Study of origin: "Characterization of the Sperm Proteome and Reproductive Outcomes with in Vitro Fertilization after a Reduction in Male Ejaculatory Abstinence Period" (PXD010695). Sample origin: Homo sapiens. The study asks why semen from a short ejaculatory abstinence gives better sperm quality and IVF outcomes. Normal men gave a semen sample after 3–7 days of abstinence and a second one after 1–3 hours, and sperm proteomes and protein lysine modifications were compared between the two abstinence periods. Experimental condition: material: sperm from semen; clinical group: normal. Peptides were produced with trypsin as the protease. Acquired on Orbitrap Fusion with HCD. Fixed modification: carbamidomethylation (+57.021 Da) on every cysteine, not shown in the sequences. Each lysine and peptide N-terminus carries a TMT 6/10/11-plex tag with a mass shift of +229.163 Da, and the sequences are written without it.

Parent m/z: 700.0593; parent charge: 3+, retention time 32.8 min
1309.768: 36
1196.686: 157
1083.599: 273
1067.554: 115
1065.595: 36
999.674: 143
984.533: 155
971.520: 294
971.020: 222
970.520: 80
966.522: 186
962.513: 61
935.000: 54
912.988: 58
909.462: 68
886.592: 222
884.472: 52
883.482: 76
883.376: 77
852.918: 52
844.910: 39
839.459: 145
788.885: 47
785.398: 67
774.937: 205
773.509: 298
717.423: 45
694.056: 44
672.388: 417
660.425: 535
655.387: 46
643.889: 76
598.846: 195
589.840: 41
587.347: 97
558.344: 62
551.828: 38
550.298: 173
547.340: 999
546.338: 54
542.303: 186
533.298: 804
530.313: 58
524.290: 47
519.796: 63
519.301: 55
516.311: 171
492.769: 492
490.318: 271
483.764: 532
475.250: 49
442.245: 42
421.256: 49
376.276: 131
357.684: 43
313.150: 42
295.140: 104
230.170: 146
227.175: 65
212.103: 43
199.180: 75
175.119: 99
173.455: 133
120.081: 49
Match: SLEKDAALFDEFVR 90%
Molecular formula: C90[13C]8H154N20[15N]2O28
Calculated monoisotopic mass: 2097.1512 Da
Share of listed intensity explained: 15%
Backbone bonds with an ion: 9 of 13
Organism: Homo sapiens
Observed mass: 2097.156 Da
Residues the ladder does not order: S1-D5
Fragment ions: 120.081 = immonium F, 175.119 = y1, 230.170 = intact tag, 421.256 = y3, 516.311 = b5++, 550.298 = y4, 551.828 = b6++, 587.347 = b7++, 643.889 = b8++, 694.056 = precursor-H2O+++, 717.423 = b9++, 774.937 = b10++, 839.459 = b11++, 912.988 = b12++, 1067.554 = y9